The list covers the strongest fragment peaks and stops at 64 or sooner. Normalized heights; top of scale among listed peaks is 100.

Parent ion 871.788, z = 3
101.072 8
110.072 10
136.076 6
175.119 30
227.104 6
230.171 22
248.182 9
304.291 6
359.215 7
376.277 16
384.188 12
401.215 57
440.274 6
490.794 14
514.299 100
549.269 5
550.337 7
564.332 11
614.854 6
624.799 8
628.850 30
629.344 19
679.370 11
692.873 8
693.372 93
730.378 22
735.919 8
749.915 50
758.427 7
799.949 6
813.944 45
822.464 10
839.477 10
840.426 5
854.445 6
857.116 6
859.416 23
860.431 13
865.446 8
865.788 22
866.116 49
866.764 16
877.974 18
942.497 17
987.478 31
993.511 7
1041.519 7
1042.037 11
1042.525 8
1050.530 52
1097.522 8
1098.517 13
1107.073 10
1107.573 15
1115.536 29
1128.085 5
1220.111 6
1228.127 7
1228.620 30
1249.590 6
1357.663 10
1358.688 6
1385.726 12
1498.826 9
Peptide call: (tmt)-EK(tmt)YTFEEIQQETDIPER, 99%
Modified residues: a TMT 6/10/11-plex tag on the N-terminus and a TMT 6/10/11-plex tag on K2; Formula: C110[13C]8H183N25[15N]2O39; Explained intensity: 79%; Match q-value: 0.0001; Neutral mass: 2612.342 Da; Order not fixed by the main ion series: K2-Y3, T12-D13, P15-E16
Fragment assignments:
ion	m/z
immonium Q	101.07
immonium Y	136.08
y1	175.12
internal PE	227.10
tag ion	230.17
b1	359.22
y3-NH3	384.19
y3	401.22
b3 2+	440.27
b4 2+	490.79
y4	514.30
y9-H2O 2+	549.27
b5 2+	564.33
b6 2+	628.85
b7 2+	693.37
y6	730.38
b8 2+	749.92
b9 2+	813.94
y7	859.42
parent-H2O 3+	865.79
parent-NH3 3+	866.12
b10 2+	877.97
b11 2+	942.50
y8	987.48
b13-H2O 2+	1041.52
b13 2+	1050.53
y9-H2O	1097.52
y9-NH3	1098.52
b14 2+	1107.07
b14 2+ isotope	1107.57
y9	1115.54
y16 2+	1128.09
b16 2+	1220.11
y10	1228.62
y11	1357.66
b7	1385.73
b8	1498.83

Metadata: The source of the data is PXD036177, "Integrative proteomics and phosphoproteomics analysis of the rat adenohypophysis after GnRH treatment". The sample was taken from Rattus norvegicus. Sample details: material: adenohypophysis; multiplexed conditions: negative control and GnRH (gonadorelin) treated. Proteins were digested with trypsin. Mass spectrometer: Q Exactive HF. Fragmentation method: HCD.